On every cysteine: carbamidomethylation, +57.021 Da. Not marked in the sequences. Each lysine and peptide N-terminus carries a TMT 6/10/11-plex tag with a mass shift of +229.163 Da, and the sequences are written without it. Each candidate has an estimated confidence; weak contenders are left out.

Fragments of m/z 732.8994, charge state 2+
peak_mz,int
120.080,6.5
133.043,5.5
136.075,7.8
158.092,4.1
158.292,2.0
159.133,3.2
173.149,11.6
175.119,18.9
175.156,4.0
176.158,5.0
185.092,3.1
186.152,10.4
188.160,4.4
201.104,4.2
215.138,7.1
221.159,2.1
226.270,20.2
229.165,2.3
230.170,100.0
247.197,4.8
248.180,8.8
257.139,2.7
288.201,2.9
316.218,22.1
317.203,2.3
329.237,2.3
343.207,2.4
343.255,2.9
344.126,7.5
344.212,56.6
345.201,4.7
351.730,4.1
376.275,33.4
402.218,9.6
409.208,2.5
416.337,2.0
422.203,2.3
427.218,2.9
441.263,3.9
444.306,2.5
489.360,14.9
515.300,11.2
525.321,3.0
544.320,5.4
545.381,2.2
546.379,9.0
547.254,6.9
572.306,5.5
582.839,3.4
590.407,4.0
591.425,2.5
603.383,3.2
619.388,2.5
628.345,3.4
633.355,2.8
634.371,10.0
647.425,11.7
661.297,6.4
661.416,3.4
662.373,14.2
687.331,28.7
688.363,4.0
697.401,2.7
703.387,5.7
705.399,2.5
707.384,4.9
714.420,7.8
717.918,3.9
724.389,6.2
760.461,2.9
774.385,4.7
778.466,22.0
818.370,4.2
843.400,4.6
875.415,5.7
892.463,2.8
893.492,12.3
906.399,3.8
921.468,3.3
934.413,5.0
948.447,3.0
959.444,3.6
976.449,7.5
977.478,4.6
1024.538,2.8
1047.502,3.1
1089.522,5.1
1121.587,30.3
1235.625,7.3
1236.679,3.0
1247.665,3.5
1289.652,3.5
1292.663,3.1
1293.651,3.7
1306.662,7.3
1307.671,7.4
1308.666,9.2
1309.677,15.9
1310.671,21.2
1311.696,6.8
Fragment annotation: 230.170: intact tag | 344.212: b1 | 376.275: y1 | 1121.587: y8 | 687.331: b4 | 316.218: a1 | 778.466: y5 | 489.360: y2 | 893.492: y6 | 647.425: y4 | 976.449: b7 | 344.126: internal-PMD | 724.389: prec-NH3²⁺ | 572.306: b3 | 1089.522: b8 | 818.370: b5 | 590.407: y3 | 441.263: b2 | 948.447: a7 | 760.461: y5-H2O | 1024.538: y7
First choice: NPMDMGTIK
Confidence in the match: near certain
Other possibilities: none
Elemental formula: C57[13C]8H111N13[15N]2O18S2
Monoisotopic mass: 1463.7882 Da
Cleavages seen: 8 of 8
Precursor neutral mass: 1463.784 Da
Stretches of unproven order: none

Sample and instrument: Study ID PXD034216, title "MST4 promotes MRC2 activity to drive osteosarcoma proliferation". The sample was taken from Homo sapiens. Experimental condition: strain: SaOS-2; material: osteosarcoma cells; tmt mix: MST4 overexpression and empty vector control, three replicates each. The proteins underwent trypsin digestion. Spectra from Orbitrap Fusion, fragmentation method HCD.